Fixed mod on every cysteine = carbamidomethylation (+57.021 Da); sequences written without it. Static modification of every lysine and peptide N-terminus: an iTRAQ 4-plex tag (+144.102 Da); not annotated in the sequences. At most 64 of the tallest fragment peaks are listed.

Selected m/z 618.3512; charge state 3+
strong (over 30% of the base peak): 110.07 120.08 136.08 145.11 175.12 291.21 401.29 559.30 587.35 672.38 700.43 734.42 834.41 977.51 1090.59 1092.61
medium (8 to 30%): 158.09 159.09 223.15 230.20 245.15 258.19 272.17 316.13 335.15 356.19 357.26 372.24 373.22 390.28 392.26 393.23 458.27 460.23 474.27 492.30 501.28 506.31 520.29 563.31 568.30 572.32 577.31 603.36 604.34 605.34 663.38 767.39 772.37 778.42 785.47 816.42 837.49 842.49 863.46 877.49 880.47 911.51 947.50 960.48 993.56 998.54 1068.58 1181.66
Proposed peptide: WEVLIGSSHILTPTR
Estimated probability: 99%
Calculated mass: 1852.0329 Da
Precursor mass error: -0.6 ppm
Matched intensity: 47%
Cleavages seen: 11 of 14
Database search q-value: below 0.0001
Source protein: Syntaxin-binding protein 2 (Stxbp2, Q64324)
Position in protein: 561-575
Observed mass: 1852.032 Da
Fragment annotation: 110.07 [immonium H] | 145.11 [tag ion] | 158.09 [y1-NH3] | 159.09 [immonium W] | 175.12 [y1] | 356.19 [y3-NH3] | 373.22 [y3] | 460.23 [b2] | 474.27 [y4] | 559.30 [b3] | 568.30 [b9-H2O^2] | 577.31 [b9^2] | 587.35 [y5] | 672.38 [b4] | 700.43 [y6] | 785.47 [b5] | 837.49 [y7] | 842.49 [b6] | 911.51 [b7-H2O] | 993.56 [y9-H2O] | 998.54 [b8-H2O] | 1068.58 [y10] | 1181.66 [y11]

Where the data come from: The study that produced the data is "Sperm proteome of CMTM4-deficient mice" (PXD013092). Species of origin: Mus musculus. Recorded for this sample: material: sperm; itraq mix: Cmtm4 knockout and wild type. Enzyme: trypsin. Acquisition was done on Q Exactive.